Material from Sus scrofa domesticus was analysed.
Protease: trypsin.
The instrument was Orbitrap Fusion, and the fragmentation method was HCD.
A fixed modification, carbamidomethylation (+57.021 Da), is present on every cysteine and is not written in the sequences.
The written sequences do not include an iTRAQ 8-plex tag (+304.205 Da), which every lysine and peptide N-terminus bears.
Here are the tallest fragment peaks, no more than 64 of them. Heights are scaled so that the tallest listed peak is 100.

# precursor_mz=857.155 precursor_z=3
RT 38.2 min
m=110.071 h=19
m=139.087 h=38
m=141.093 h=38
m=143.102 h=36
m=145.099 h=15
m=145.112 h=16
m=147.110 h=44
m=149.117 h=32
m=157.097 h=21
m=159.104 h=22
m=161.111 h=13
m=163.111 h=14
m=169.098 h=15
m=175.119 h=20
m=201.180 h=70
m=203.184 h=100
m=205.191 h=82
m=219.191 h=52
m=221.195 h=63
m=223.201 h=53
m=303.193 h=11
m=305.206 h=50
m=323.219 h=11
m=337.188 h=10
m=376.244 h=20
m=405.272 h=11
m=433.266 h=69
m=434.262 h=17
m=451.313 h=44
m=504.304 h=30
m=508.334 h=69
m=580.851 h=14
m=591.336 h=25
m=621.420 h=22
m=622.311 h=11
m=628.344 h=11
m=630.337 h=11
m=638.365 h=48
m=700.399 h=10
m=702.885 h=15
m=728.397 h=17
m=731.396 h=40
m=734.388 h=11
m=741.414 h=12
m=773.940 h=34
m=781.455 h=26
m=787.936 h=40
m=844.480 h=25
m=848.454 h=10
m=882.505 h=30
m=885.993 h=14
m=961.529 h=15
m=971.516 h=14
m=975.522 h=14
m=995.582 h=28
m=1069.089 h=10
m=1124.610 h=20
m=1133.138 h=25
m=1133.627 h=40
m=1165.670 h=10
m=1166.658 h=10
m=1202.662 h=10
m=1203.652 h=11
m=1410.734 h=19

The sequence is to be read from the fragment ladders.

The precursor sits at m/z 857.155 with charge 3+, so the neutral mass is 2568.443 Da.

y ladder, read from the C-terminal end, beginning with water plus a proton (19.018):
y1 451.313: +432.295 = K(+304.21)
y2 508.334: +57.021 = G
y3 621.420: +113.086 = L/I
y4 781.455: +160.035 = C(+57.02)
y5 882.505: +101.050 = T
y6 995.582: +113.077 = L/I
y8 1165.670: +170.088 = maybe A + V, or G + L/I; order not shown
Delta (MH+ - last y): 1403.78 = a gap that this step does not resolve

Start at 1.007 (a proton) and follow the b series from the N-terminus:
b1 433.266: +432.259 = Q with the terminal +304.21
b2 504.304: +71.038 = A
b3 591.336: +87.032 = S
b4 728.397: +137.061 = H

The complement of y 1165.670 lies 676.39 from b 728.397: a gap that this step does not resolve

Combined: QASH<gap 676.39><gap 170.088>LTCLGK. These steps give only the mass of each gap. Any L could be I.

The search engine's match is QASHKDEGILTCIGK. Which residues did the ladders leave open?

676.39 = K(itraq8)DE (calculated 676.370)
170.088 = GI (calculated 170.106)
Peptide mass: 2568.446 Da (calculated).

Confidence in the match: 99%
Labelled peaks: 110.071 immonium H, 405.272 a1, 433.266 b1, 451.313 y1, 504.304 b2, 508.334 y2, 580.851 b5^2, 591.336 b3, 621.420 y3, 638.365 b6^2, 700.399 a4, 702.885 b7^2, 728.397 b4, 731.396 b8^2, 781.455 y4, 787.936 b9^2, 844.480 b10^2, 882.505 y5, 885.993 b11-H2O^2, 995.582 y6, 1069.089 y14^2, 1165.670 y8